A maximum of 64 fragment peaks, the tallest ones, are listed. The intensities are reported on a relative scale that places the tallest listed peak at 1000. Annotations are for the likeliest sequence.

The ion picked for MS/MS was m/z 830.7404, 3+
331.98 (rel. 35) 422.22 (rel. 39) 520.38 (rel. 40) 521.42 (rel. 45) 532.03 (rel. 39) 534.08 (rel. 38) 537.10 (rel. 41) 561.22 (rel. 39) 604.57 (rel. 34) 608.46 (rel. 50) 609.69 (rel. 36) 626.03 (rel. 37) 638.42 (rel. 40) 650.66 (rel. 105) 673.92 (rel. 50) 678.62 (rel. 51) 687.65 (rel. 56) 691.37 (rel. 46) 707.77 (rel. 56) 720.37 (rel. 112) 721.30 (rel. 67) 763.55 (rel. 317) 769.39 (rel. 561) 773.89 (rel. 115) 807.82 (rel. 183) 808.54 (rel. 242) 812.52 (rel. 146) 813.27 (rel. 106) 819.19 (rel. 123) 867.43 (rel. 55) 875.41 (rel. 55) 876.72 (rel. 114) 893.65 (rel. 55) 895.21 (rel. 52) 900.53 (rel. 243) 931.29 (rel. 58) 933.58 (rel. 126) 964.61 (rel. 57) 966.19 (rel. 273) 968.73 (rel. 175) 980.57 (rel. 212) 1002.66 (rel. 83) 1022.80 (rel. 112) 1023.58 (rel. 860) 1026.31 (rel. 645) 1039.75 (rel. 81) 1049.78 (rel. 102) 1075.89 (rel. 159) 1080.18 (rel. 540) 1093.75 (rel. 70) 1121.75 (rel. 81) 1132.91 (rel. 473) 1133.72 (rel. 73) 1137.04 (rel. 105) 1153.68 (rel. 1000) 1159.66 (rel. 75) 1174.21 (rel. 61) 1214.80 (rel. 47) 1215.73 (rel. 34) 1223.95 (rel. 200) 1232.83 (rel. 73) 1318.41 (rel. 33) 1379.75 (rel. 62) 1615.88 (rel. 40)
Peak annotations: 520.38 y4, 650.66 y11²⁺, 900.53 y16²⁺, 966.19 y17²⁺, 1023.58 y18²⁺, 1080.18 y19²⁺, 1153.68 y20²⁺, 769.39 y20³⁺, 691.37 b6, 964.61 b9, 933.58 b17-H2O²⁺, 1159.66 b21-H2O²⁺, 763.55 y13²⁺ or y20-H2O³⁺
First choice: AIFLDMDGTILHENNQASTYTK[+8.0142] (prob. 0.90)
Modified residues: a heavy SILAC label on K22 | Chemical formula: C102[13C]6H168N26[15N]2O37S | Share of listed intensity explained: 45% | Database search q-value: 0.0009 | Protein: Haloacid dehalogenase-like hydrolase (NWMN_2054, A0A0H3K9Q4) | Location: 6-27

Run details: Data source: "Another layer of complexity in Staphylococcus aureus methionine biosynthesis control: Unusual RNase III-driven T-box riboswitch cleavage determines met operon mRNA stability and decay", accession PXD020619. The biological source of the sample is Staphylococcus aureus subsp. aureus str. Newman. Conditions of this sample: strain: Newman; material: cells; medium: chemically defined medium without methionine; treatment: methionine addition after methionine deprivation; dose: 10 mM methionine. Cleaved with trypsin. The fragment scans are low resolution (about ±0.5 m/z).